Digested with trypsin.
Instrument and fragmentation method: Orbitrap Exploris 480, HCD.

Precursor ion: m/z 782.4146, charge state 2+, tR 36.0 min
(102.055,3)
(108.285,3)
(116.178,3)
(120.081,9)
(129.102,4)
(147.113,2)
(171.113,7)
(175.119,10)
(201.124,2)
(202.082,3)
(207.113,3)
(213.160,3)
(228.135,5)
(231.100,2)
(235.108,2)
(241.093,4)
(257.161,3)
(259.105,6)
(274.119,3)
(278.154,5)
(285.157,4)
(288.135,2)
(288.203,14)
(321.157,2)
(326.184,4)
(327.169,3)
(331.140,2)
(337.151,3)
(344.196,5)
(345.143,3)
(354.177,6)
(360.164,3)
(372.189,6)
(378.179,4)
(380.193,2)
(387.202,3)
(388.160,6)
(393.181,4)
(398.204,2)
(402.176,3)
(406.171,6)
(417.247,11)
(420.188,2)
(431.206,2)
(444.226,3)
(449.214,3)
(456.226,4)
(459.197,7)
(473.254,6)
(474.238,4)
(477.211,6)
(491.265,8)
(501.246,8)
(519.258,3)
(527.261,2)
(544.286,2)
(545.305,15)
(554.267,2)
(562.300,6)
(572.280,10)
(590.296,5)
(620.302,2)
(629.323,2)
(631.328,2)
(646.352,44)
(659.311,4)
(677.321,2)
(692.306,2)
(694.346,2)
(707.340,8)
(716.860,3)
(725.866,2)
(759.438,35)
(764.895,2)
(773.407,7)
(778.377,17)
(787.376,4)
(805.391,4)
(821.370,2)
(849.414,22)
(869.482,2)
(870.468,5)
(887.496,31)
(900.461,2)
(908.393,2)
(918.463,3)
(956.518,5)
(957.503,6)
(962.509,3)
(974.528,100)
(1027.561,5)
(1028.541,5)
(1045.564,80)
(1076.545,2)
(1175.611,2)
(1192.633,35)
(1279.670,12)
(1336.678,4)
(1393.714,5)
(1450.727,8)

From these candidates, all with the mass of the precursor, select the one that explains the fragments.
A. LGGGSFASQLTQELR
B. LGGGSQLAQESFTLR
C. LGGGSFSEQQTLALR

LGGGSFASQLTQELR, option A.

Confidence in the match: very high
Fragment assignments: [(974.528, "y8"), (1045.564, "y9"), (646.352, "y5"), (759.438, "y6"), (1192.633, "y10"), (887.496, "y7"), (545.305, "y4"), (288.203, "y2"), (1279.670, "y11"), (417.247, "y3"), (175.119, "y1"), (572.280, "b7-H2O"), (120.081, "F immonium"), (491.265, "a6"), (501.246, "b6-H2O"), (1450.727, "y14"), (773.407, "precursor-H2O²⁺"), (171.113, "b2"), (259.105, "internal GGGS"), (562.300, "a7"), (372.189, "b5"), (957.503, "y8-NH3"), (354.177, "b5-H2O"), (1393.714, "y13"), (1028.541, "y9-NH3"), (870.468, "y7-NH3"), (228.135, "b3"), (344.196, "a5"), (590.296, "b7"), (956.518, "y8-H2O"), (1027.561, "y9-H2O"), (285.157, "b4"), (1336.678, "y12"), (805.391, "b9"), (787.376, "b9-H2O"), (659.311, "b8-H2O"), (202.082, "internal GGS"), (519.258, "b6"), (207.113, "internal SF-CO"), (257.161, "a4"), (716.860, "y14-H2O²⁺"), (102.055, "E immonium"), (918.463, "b10"), (725.866, "y14²⁺"), (900.461, "b10-H2O"), (677.321, "b8"), (629.323, "y5-NH3"), (1175.611, "y10-NH3"), (235.108, "internal SF"), (869.482, "y7-H2O"), (631.328, "y11-H2O²⁺")]
Further peaks fit a co-eluting peptide: AGTFNQGYSLTENLAASNLDMK/3 at m/z 782.38, with y1 147.113, y2 278.154, y3 393.181, y6 707.340, y7 778.377, y8 849.414, y10 1076.545